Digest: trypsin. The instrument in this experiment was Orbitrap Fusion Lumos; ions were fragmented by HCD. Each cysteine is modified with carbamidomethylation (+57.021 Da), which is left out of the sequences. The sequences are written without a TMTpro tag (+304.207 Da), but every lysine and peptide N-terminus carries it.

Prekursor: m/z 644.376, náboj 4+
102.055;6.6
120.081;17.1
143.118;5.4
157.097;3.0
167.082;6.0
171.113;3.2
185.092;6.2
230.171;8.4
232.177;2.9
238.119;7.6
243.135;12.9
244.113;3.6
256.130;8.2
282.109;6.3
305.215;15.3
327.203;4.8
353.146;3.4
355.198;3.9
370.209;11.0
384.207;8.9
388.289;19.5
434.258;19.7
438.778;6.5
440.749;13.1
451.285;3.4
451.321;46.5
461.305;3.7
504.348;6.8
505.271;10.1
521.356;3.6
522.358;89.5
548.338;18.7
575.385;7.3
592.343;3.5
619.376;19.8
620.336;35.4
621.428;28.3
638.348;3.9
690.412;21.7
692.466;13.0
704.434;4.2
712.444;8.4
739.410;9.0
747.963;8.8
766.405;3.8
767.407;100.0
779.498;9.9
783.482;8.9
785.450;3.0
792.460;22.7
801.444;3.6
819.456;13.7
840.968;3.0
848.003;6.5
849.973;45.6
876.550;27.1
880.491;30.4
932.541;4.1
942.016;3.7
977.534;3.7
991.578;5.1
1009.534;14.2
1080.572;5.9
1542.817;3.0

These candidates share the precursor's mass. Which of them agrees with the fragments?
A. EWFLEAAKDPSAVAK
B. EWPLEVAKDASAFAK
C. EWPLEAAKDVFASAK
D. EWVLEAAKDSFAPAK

Chosen: A (EWFLEAAKDPSAVAK).

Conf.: 0.99
Fragment assignments:
102.055,immonium E
120.081,immonium F
143.118,AV-28 internal
157.097,PS-28 internal
167.082,PS-18 internal
171.113,AV internal
185.092,PS internal
238.119,PSA-18 internal
243.135,LE internal
256.130,PSA internal
305.215,whole tag
355.198,PSAV internal
434.258,b1
438.778,y6^2
451.321,y1
504.348,y2-18
522.358,y2
548.338,KD internal
575.385,AAK internal
592.343,a2
619.376,AKD internal
620.336,b2
621.428,y3
690.412,AAKD internal
692.466,y4
712.444,y8^2
739.410,a3
747.963,y9^2
767.407,b3
779.498,y5
783.482,y10^2
792.460,b8^2
840.968,b9-18^2
848.003,y11^2
849.973,b9^2
876.550,y6
880.491,b4
942.016,b11^2
977.534,b12^2
991.578,y7
1009.534,b5
1080.572,b6